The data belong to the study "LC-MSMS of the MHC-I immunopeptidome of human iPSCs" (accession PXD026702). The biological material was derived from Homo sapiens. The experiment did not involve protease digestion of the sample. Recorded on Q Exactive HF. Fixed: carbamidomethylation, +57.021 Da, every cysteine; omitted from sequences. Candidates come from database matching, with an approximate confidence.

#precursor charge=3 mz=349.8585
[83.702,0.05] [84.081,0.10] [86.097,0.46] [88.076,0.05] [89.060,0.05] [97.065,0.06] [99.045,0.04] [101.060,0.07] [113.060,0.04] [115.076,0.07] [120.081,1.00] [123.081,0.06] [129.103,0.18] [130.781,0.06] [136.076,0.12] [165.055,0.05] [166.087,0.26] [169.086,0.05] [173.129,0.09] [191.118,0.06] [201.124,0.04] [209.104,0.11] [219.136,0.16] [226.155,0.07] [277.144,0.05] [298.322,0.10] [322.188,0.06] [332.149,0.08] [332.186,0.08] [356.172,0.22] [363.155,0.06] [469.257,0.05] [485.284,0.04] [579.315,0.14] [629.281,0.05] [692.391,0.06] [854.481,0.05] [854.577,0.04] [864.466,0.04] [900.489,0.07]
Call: FAHLPKSTF - 0.99
Modifications: none | Elemental formula: C51H74N12O12 | Monoisotopic mass: 1046.5549 Da | Share of listed intensity explained: 59% | Bond coverage: 4 of 8 | From protein: Elongation factor 1-gamma (EEF1G, P26641) | Species: Homo sapiens | Neutral mass: 1046.554 Da
Annotated peaks: 166.087 (y1); 579.315 (y5); 900.489 (y8); 356.172 (b3); 469.257 (b4); 864.466 (b8-H2O); 191.118 (a2); 209.104 (int. AH); 226.155 (int. PK); 322.188 (int. AHL); 84.081 (immonium K-NH3); 86.097 (immonium L/I); 120.081 (immonium F)